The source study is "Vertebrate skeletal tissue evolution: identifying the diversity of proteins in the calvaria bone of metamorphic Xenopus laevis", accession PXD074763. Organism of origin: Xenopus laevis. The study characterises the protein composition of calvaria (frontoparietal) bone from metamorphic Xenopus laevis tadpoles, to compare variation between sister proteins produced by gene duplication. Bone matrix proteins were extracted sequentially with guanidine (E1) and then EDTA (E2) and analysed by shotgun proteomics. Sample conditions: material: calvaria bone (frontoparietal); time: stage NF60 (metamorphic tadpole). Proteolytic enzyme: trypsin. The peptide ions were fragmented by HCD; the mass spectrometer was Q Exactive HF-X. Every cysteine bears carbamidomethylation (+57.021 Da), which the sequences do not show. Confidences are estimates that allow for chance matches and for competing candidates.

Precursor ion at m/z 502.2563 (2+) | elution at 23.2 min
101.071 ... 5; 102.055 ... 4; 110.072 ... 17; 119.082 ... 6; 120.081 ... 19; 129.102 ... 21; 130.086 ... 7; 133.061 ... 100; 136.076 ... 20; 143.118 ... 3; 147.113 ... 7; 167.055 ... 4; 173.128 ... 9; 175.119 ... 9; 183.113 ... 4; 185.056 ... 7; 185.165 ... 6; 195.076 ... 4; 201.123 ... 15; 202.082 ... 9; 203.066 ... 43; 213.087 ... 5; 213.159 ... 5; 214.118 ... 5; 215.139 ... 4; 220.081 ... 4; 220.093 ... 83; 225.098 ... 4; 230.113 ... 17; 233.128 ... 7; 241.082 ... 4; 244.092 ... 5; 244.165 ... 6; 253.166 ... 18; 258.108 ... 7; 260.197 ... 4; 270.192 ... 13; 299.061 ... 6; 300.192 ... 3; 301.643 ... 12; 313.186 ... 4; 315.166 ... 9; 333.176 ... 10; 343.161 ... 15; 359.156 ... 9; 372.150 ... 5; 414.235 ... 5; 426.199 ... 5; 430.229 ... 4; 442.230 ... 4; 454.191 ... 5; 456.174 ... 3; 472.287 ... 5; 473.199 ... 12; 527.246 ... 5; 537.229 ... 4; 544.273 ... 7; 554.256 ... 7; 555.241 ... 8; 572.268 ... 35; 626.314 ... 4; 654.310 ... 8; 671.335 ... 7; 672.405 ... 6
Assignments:
y1 133.061
y2 220.093
y2-NH3 203.066
b5 572.268
b2 230.113
internal ENV 343.161
internal LS 201.123
b4 473.199
y3 333.176
internal LS-CO 173.128
y2-H2O 202.082
y3-H2O 315.166
b3 359.156
b5-NH3 555.241
b6-NH3 654.310
b5-H2O 554.256
b6 671.335
internal QE 258.108
a5 544.273
internal VL-CO 185.165
internal EN 244.092
internal QEN 372.150
immonium Q 101.071
internal NV 214.118
b2-NH3 213.087
y4-H2O 414.235
internal VL 213.159
internal LS-H2O 183.113
internal ENVV 442.230
immonium E 102.055
internal NVV 313.186
internal VLS 300.192
b4-NH3 456.174
Best match: TQENVVLSN
Estimated confidence: 99%
PTMs: none
Theoretical neutral mass: 1002.4982 Da
Error: -0.1 ppm
Backbone bonds with an ion: 7 of 8
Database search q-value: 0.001
Specificity: one end was not made by the enzyme
Order taken from the database: T1-Q2